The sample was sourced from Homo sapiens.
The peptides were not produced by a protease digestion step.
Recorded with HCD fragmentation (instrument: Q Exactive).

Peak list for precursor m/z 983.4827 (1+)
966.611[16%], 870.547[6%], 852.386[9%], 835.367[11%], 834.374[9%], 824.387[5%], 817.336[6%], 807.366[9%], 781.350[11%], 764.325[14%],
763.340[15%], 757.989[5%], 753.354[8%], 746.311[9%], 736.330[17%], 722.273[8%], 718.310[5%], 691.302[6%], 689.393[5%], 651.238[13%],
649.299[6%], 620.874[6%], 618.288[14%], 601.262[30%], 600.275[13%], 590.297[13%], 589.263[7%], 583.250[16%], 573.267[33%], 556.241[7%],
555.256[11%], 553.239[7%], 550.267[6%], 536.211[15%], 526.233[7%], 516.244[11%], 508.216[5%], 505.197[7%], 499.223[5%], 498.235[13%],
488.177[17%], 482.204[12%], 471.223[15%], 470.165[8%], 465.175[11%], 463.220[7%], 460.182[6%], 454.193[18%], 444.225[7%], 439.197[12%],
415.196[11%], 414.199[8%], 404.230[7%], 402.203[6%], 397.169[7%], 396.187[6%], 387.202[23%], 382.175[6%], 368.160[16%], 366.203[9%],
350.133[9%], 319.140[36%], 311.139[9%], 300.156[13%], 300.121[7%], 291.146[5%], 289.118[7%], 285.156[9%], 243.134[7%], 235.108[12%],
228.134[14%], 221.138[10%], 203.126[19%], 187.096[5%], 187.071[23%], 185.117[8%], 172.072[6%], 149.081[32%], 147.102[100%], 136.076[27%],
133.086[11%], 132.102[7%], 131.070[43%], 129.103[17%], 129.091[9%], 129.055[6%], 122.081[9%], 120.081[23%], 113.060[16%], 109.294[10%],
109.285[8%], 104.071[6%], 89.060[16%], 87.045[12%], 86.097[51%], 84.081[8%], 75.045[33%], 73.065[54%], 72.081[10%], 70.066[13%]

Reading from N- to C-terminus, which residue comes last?
Leucine or isoleucine, symbol L/I.

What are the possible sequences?
* GELNGFYAL, secure

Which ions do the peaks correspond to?
86.097 -> immonium L/I, 319.140 -> internal NGF, 601.262 -> b6-NH3, 136.076 -> immonium Y, 120.081 -> immonium F, 187.071 -> b2, 454.193 -> b5-NH3, 368.160 -> internal GFY, 471.223 -> b5, 763.340 -> b7-H2O, 764.325 -> b7-NH3, 618.288 -> b6, 300.156 -> b3, 590.297 -> a6, 600.275 -> b6-H2O, 482.204 -> internal NGFY, 439.197 -> internal GFYA, 781.350 -> b7, 835.367 -> b8-NH3, 834.374 -> b8-H2O, 852.386 -> b8, 285.156 -> internal LNG, 366.203 -> y3, 753.354 -> a7, 414.199 -> b4, 397.169 -> b4-NH3, 132.102 -> y1, 396.187 -> b4-H2O, 382.175 -> internal FYA